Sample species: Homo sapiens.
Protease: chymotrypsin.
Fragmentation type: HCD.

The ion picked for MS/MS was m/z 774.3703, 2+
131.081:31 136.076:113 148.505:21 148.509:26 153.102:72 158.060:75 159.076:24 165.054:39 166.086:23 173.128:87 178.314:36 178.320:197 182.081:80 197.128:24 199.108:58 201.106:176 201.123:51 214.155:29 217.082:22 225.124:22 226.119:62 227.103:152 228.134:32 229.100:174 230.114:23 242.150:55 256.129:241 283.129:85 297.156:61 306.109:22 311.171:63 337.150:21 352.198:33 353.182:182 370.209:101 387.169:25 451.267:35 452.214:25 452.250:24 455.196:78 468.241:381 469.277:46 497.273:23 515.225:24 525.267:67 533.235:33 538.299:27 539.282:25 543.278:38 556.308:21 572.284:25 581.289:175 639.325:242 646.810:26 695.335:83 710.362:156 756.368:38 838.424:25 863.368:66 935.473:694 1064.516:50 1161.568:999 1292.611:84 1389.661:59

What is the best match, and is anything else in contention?
  SAPMPEPQAPGRYF: 99%

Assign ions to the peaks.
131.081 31 a2
136.076 113 Imm-Y
148.505 21 n/a
148.509 26 n/a
153.102 72 n/a
158.060 75 n/a
159.076 24 b2
165.054 39 n/a
166.086 23 y1
173.128 87 n/a
178.314 36 n/a
178.320 197 n/a
182.081 80 n/a
197.128 24 n/a
199.108 58 int PE-CO
201.106 176 int PM-CO
201.123 51 n/a
214.155 29 n/a
217.082 22 n/a
225.124 22 n/a
226.119 62 int PQ
227.103 152 int PE
228.134 32 a3
229.100 174 int PM
230.114 23 n/a
242.150 55 n/a
256.129 241 b3
283.129 85 n/a
297.156 61 int PQA
306.109 22 n/a
311.171 63 n/a
337.150 21 n/a
352.198 33 n/a
353.182 182 n/a
370.209 101 n/a
387.169 25 b4
451.267 35 n/a
452.214 25 int PEPQ
452.250 24 n/a
455.196 78 int PMPE
468.241 381 y8^2+
469.277 46 n/a
497.273 23 n/a
515.225 24 n/a
525.267 67 n/a
533.235 33 n/a
538.299 27 n/a
539.282 25 n/a
543.278 38 n/a
556.308 21 n/a
572.284 25 y10-H2O^2+
581.289 175 y10^2+
639.325 242 y5
646.810 26 y11^2+
695.335 83 y12^2+
710.362 156 y6
756.368 38 n/a
838.424 25 y7
863.368 66 n/a
935.473 694 y8
1064.516 50 y9
1161.568 999 y10
1292.611 84 y11
1389.661 59 y12

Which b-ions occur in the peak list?
b2, b3 and b4.

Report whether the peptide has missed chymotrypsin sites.
1, namely after Y13.

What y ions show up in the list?
y1, y5, y6, y7, y8, y9, y10, y11 and y12.

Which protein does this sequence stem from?
Immunoglobulin heavy constant mu (IGHM, P01871), residues 380 to 393 (shared; other genes: 1).